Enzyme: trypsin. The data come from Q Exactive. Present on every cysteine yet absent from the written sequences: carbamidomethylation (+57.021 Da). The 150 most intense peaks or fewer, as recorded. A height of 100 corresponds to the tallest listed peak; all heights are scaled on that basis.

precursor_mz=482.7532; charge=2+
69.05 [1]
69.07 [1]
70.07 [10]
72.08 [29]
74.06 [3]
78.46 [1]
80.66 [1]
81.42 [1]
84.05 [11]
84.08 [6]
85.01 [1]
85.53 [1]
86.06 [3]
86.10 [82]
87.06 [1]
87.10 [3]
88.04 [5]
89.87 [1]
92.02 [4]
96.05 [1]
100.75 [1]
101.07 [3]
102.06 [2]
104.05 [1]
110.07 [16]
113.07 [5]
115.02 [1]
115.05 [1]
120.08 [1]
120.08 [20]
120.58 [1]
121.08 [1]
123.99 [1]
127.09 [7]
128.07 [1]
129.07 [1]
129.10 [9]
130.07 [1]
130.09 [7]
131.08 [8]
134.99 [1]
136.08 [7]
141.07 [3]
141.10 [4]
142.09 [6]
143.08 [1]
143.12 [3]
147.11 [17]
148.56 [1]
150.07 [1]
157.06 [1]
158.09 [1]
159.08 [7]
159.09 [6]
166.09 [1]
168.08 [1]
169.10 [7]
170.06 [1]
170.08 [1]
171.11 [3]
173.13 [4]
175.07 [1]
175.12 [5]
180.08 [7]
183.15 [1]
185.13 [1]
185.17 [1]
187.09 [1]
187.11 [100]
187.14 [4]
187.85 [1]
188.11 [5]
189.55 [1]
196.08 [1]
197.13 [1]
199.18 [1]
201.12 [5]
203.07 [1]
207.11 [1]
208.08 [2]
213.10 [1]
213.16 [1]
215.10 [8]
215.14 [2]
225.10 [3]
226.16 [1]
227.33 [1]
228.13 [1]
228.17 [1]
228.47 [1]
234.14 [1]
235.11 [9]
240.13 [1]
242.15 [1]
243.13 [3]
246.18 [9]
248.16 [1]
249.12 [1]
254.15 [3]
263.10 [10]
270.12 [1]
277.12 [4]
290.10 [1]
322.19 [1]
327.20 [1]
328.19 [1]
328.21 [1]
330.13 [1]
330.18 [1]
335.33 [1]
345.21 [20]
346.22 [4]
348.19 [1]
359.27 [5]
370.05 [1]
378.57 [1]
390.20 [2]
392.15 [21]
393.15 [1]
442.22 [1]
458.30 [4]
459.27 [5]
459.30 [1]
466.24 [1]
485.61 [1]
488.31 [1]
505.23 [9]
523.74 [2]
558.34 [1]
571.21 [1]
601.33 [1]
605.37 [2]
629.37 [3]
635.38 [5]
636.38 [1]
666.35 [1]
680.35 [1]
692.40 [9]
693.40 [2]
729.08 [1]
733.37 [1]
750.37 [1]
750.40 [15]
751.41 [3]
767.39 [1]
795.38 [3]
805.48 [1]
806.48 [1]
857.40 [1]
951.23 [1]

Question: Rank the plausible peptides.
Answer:
  DVDFELVK	near certain

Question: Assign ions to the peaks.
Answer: 72.08: imm(V) | 84.05: imm(E-H2O) | 84.08: imm(K-NH3) | 86.10: imm(L/I) | 87.10: imm(L/I) 13C | 88.04: a1 | 102.06: imm(E) | 120.08: imm(F) | 121.08: imm(F) 13C | 129.10: y1-H2O | 130.09: y1-NH3 | 147.11: y1 | 185.17: internal LV-CO | 187.11: a2 | 188.11: a2 13C | 213.16: internal LV | 215.10: b2 | 215.14: internal EL-CO | 228.17: y2-H2O | 235.11: internal DF-CO | 243.13: internal EL | 246.18: y2 | 249.12: internal FE-CO | 263.10: internal DF | 277.12: internal FE | 330.13: b3 | 359.27: y3 | 390.20: internal FEL | 392.15: internal DFE | 393.15: internal DFE 13C | 488.31: y4 | 505.23: internal DFEL | 635.38: y5 | 636.38: y5 13C | 750.40: y6 | 751.41: y6 13C